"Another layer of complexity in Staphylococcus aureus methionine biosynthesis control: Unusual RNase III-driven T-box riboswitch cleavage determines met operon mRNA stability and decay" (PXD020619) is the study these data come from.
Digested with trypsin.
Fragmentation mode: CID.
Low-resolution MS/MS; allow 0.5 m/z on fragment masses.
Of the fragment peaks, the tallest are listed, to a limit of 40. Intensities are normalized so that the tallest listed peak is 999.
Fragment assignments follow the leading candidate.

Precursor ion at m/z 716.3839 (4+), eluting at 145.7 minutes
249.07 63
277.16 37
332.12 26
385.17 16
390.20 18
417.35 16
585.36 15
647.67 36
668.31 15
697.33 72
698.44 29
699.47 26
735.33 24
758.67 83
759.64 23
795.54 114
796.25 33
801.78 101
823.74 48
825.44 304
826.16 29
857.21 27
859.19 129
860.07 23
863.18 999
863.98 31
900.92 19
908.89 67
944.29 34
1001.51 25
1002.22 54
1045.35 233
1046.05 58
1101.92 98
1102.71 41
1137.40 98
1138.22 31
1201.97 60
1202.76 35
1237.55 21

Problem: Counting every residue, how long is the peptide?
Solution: The peptide has 26 residues.

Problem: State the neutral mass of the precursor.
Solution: 2861.506 Da, calculated as (m/z − 1.00728) × 4.

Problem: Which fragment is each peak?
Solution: y15++ 859.19; y17++ +AV 944.29; y18++ +D 1001.51; y19++ +S 1045.35; y19+++ 697.33; y20++ +L 1101.92; y21++ +A 1137.40; y22++ +E 1201.97; y22+++ 801.78; b2 +YI 277.16; b3 +I 390.20; y22-H2O+++ 795.54; a2 249.07; y21+++ or y13++ 758.67; y23+++ or b23+++ 825.44; y24+++ or b24+++ 863.18

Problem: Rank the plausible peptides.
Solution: YIIAEALSDAVAEALDWDKASIKLEK
Confidence in the match: confident, 99%

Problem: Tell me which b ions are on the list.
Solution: b2 and b3.

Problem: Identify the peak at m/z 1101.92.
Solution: The peak at m/z 1101.92 is assigned to y20++, which represents the last 20 residues (LSDAVAEALDWDKASIKLEK), charge 2+.

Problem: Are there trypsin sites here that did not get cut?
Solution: It contains 2, located after K19 and K23.

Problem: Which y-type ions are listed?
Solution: y15, y17, y18, y19, y20, y21 and y22.